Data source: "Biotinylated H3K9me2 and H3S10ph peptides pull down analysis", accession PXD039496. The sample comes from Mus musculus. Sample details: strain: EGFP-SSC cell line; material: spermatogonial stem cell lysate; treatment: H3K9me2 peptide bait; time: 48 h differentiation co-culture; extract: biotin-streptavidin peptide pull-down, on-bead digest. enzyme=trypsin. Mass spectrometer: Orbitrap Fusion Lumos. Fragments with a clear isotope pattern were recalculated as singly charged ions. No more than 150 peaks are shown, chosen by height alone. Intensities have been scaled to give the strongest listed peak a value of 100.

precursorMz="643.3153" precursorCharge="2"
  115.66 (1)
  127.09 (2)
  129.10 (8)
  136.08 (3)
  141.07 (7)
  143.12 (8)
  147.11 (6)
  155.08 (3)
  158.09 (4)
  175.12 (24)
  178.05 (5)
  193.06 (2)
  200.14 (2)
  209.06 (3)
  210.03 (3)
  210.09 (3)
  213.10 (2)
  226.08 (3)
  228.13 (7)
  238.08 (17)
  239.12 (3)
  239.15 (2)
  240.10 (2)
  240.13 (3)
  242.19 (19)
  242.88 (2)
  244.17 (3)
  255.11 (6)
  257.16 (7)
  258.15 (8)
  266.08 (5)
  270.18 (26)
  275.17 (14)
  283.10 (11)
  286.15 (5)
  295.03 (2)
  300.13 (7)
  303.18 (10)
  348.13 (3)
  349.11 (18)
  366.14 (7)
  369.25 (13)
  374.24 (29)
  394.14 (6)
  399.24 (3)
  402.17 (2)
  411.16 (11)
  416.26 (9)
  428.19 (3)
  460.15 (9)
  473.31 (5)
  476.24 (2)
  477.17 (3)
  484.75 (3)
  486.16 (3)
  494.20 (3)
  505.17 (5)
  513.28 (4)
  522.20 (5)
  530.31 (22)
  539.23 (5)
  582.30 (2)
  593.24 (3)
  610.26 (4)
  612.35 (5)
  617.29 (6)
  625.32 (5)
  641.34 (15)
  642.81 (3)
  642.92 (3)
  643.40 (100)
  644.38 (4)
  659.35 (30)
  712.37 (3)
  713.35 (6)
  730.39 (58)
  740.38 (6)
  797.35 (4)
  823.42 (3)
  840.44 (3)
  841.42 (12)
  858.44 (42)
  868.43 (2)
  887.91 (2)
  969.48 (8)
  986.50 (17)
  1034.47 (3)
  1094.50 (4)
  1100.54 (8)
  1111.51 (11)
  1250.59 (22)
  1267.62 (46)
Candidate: (+57.02)-QNQQAENLQR
Probability correct: 90%
Explained intensity: 41%; Bond coverage: 9 of 9; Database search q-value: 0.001; Protein match: Suppressor of SWI4 1 homolog (Ppan, Q91YU8); Position in protein: 326-335; Species: Mus musculus; Measured neutral mass: 1284.616 Da; Residues whose order the peaks leave open: none
Marked peaks:
y6+ 730.39
y7+ 858.44
y5+ 659.35
y1+ 175.12
y4+ 530.31
y8+ 986.50
y5-H2O+ 641.34
y7-NH3+ 841.42
b2-NH3+ 283.10
b3-NH3+ 411.16
b9+ 1111.51
y2+ 303.18
y3+ 416.26
y9+ 1100.54
y8-NH3+ 969.48
b2+ 300.13
int. NL 228.13
y6-NH3+ 713.35
b4-NH3+ 539.23
y2-NH3+ 286.15
a1+ 158.09
b9-NH3+ 1094.50
y4-NH3+ 513.28
b5-NH3+ 610.26
y6-H2O+ 712.37
b3+ 428.19
y3-NH3+ 399.24
y7-H2O+ 840.44
y8-H2O++ 484.75
int. NL-CO 200.14